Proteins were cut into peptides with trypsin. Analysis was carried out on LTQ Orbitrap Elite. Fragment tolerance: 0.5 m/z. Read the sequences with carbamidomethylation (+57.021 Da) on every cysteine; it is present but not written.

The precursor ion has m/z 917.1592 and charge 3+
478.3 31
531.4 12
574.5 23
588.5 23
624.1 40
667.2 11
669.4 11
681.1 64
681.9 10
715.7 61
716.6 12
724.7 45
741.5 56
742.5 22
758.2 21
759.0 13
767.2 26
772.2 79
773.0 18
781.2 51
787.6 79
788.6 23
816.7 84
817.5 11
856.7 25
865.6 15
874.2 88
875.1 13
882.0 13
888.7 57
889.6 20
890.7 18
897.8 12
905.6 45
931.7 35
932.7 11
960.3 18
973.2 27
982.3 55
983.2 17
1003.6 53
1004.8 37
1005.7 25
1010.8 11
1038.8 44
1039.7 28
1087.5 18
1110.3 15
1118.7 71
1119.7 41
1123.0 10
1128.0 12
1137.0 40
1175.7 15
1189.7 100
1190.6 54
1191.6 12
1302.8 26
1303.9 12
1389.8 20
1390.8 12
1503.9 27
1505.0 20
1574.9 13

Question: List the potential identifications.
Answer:
1) FRVQPLPSLHANSLADDTPLVTTTR (confidence 99%)

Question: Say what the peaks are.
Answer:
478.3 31 y4
531.4 12 b4
574.5 23 none
588.5 23 b10 2+
624.1 40 b11 2+
667.2 11 none
669.4 11 none
681.1 64 b12 2+
681.9 10 none
715.7 61 b13-H2O 2+
716.6 12 none
724.7 45 b13 2+
741.5 56 b6
742.5 22 b6 M+1
758.2 21 b21 3+
759.0 13 none
767.2 26 none
772.2 79 b14-H2O 2+
773.0 18 none
781.2 51 b14 2+
787.6 79 y7
788.6 23 y7 M+1
816.7 84 b15 2+
817.5 11 none
856.7 25 y16 2+
865.6 15 none
874.2 88 b16 2+
875.1 13 none
882.0 13 none
888.7 57 y8
889.6 20 y8 M+1
890.7 18 none
897.8 12 none
905.6 45 none
931.7 35 b17 2+
932.7 11 none
960.3 18 none
973.2 27 b18-H2O 2+
982.3 55 b18 2+
983.2 17 none
1003.6 53 y9
1004.8 37 y9 M+1
1005.7 25 none
1010.8 11 none
1038.8 44 b9
1039.7 28 b9 M+1
1087.5 18 b20 2+
1110.3 15 y21 2+
1118.7 71 y10
1119.7 41 y10 M+1
1123.0 10 none
1128.0 12 none
1137.0 40 b21 2+
1175.7 15 b10
1189.7 100 y11
1190.6 54 y11 M+1
1191.6 12 none
1302.8 26 y12
1303.9 12 y12 M+1
1389.8 20 y13
1390.8 12 y13 M+1
1503.9 27 y14
1505.0 20 y14 M+1
1574.9 13 y15

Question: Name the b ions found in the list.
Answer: b4, b6, b9, b10, b11, b12, b13, b14, b15, b16, b17, b18, b20 and b21.

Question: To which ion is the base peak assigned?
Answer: m/z 1189.7 corresponds to y11, i.e. the last 11 residues (ADDTPLVTTTR), charge 1+.